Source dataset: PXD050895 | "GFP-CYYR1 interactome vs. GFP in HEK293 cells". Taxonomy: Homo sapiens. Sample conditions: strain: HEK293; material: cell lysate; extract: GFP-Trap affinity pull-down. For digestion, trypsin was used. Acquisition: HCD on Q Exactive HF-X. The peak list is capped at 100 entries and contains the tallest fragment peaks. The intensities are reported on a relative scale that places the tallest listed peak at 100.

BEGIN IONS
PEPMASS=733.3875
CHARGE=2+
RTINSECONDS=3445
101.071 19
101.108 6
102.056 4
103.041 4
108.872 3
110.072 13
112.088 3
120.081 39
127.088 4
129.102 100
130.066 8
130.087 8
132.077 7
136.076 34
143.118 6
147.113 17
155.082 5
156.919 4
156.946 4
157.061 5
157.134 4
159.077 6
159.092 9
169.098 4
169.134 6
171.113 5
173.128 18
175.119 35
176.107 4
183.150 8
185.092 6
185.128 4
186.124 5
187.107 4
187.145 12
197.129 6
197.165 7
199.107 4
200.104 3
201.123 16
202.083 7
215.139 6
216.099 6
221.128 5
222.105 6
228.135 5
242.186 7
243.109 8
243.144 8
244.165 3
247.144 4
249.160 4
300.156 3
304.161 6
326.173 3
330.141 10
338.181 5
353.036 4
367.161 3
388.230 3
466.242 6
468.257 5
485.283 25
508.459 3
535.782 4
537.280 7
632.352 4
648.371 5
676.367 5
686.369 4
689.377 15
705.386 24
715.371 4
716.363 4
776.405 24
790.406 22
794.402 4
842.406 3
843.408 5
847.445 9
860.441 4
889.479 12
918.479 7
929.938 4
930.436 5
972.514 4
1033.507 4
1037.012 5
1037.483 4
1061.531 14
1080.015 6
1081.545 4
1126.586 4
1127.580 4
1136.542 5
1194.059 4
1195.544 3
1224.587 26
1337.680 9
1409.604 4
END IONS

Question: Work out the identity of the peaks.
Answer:
y_1 +R	175.119
y_2 +E	304.161
y_6	790.406
y_7 +V	889.479
y_9 +GD	1061.531
y_10 +Y	1224.587
y_11 +L	1337.680
b_2 +KL	242.186
b_6	676.367
a_1	101.108
a_6	648.371
imm(E)	102.056
imm(R-NH3)	112.088
imm(F)	120.081
imm(Y)	136.076

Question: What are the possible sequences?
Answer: KLYGDVPFIEER
Confidence: 0.99

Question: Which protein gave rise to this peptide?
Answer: CTP synthase 2 (CTPS2, Q9NRF8), residues 466 to 477.